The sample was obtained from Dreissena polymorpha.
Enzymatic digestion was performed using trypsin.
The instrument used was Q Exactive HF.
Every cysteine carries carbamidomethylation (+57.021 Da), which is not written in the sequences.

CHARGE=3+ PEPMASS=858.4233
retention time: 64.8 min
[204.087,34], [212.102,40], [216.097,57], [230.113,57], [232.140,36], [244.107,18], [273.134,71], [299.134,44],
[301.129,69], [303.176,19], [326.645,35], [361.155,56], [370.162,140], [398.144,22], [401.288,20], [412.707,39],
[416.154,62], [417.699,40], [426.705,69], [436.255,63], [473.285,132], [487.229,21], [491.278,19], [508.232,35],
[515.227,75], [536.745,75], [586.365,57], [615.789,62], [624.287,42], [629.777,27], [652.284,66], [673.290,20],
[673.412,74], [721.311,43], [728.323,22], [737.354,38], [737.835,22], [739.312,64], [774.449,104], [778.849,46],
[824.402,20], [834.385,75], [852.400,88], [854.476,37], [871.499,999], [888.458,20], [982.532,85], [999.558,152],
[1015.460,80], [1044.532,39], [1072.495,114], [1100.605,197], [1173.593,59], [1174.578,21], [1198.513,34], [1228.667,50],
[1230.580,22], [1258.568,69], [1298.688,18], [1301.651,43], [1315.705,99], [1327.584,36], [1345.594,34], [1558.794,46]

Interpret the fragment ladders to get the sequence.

Converting the precursor at m/z 858.4233 (3+) to neutral mass gives 2572.248 Da.

Reading from the C-terminal end, the y series starts at water plus a proton (19.018):
y2 303.176: +284.158 = a gap that may be Q + R (this step gives no order)
y4 473.285: +170.109 = a gap that may be A + V, or G + L/I (this step gives no order)
y5 586.365: +113.080 = L/I
y6 673.412: +87.047 = S
y7 774.449: +101.037 = T
y8 871.499: +97.050 = P
y9 999.558: +128.059 = Q
y10 1100.605: +101.047 = T
y11 1228.667: +128.062 = Q
y12 1315.705: +87.038 = S
y14 1558.794: +243.089 = a gap that may be D + Q, or E + N, or G + W (this step gives no order)
Last y -> MH+ (whole peptide): 1014.46 = an unresolved gap

The b series is read from the N-terminus and starts from a proton (1.007):
b2 301.129: +300.122 = a gap that may be H + Y, or N + W (this step gives no order)
b3 416.154: +115.025 = D
b4 515.227: +99.073 = V
b5 652.284: +137.057 = H
b6 739.312: +87.028 = S
b7 852.400: +113.088 = L/I
b8 1015.460: +163.060 = Y
b9 1072.495: +57.035 = G
b10 1258.568: +186.073 = W
b11 1345.594: +87.026 = S

Putting the steps together: {300.122}DVHSLYGWSQTQPTSL{170.109}{284.158}. This is not a full sequence. Leu and Ile weigh the same, so both are written L.

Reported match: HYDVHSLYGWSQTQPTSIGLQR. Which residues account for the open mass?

The gap of 300.122 is HY, calculated 300.122.
The gap of 170.109 is GL, calculated 170.106.
The gap of 284.158 is QR, calculated 284.160.
Calculated mass 2572.246 Da; observed 2572.248 Da.

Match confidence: 0.99
Peak identities:
  871.499 y8+
  1100.605 y10+
  999.558 y9+
  370.162 b6++
  473.285 y4+
  1072.495 b9+
  774.449 y7+
  1315.705 y12+
  852.400 b7+
  982.532 y9-NH3+
  1015.460 b8+
  515.227 b4+
  834.385 b7-H2O+
  536.745 b9++
  673.412 y6+
  273.134 a2+
  301.129 b2+
  426.705 b7++
  1258.568 b10+
  652.284 b5+
  739.312 b6+
  436.255 y8++
  416.154 b3+
  216.097 internal SQ
  230.113 internal QT
  586.365 y5+
  361.155 b6-H2O++
  1228.667 y11+
  778.849 b13-H2O++
  1558.794 y14+
  721.311 b6-H2O+
  624.287 a5+
  212.102 internal QT-H2O
  417.699 b7-H2O++
  854.476 y8-NH3+
  1327.584 b11-H2O+
  508.232 b8++
  326.645 b5++
  1345.594 b11+
  629.777 b10++
  728.323 b12-H2O++
  398.144 b3-H2O+
  487.229 a4+
  673.290 b11++
  824.402 a7+
  491.278 y9-H2O++
  303.176 y2+
  244.107 internal GW
  1298.688 y12-NH3+